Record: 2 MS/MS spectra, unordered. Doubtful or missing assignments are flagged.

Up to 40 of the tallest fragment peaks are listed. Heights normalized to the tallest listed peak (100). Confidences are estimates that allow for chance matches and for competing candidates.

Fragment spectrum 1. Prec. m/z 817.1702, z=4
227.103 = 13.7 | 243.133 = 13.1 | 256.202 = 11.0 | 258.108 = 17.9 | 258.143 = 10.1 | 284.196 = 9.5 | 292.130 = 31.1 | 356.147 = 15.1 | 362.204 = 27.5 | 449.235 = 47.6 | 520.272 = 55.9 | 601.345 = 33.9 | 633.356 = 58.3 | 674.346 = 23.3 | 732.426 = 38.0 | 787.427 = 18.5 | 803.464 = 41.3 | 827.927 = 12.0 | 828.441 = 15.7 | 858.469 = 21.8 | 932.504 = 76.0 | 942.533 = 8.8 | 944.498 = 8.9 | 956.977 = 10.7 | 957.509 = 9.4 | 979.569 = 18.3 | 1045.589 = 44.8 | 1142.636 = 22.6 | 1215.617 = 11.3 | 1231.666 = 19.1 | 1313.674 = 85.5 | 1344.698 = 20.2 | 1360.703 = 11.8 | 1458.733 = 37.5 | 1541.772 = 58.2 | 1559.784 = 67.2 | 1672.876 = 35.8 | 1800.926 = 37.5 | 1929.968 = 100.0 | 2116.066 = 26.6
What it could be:
1. FTAVTPDGATVEVTVRVADINDHAPAFPQAR [0.45]
Labelled peaks: 520.272 (b5), 956.977 (b19-NH3^2+), 1559.784 (y30^2+), 1929.968 (b19)

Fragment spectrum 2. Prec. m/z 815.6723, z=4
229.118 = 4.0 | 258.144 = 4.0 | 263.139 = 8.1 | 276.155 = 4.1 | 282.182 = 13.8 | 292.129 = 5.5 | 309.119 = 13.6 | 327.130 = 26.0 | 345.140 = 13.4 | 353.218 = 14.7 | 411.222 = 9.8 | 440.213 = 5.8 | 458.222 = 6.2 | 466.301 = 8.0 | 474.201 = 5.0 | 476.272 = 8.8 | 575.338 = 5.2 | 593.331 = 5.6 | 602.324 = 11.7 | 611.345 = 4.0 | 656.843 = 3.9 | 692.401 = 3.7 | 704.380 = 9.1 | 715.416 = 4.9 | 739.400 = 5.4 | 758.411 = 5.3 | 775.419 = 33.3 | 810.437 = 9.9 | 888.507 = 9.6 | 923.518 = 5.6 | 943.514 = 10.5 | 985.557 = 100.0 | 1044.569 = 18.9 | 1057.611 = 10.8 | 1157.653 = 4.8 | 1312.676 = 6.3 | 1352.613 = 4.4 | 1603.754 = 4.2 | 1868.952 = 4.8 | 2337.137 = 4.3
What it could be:
1. ESQLPALAIYESVDDKWDTLPIAEVTVEK [0.90]
Bonds covered: 12 of 28
Source protein: Endoplasmic reticulum resident protein 27 (Erp27, Q9D8U3)
Labelled peaks: 229.118 (internal EV), 258.144 (y2-H2O), 276.155 (y2), 282.182 (internal LPA), 327.130 (b3-H2O), 345.140 (b3), 353.218 (internal PALA), 411.222 (internal PIAE), 440.213 (b4-H2O), 458.222 (b4), 466.301 (internal PALAI), 476.272 (y4), 575.338 (y5), 704.380 (y6), 739.400 (b7), 775.419 (y7), 810.437 (b8), 888.507 (y8), 923.518 (b9), 985.557 (y9), 2337.137 (y20)

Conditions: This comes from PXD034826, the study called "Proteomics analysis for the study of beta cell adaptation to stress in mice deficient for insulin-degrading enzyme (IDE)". Organism: Mus musculus. Sample conditions: strain: NOD; material: pancreatic islets. The sample was digested using trypsin. Acquisition instrument: timsTOF. These are deconvoluted peaks, so an ion of higher charge, the precursor included, can appear at its 1+ m/z.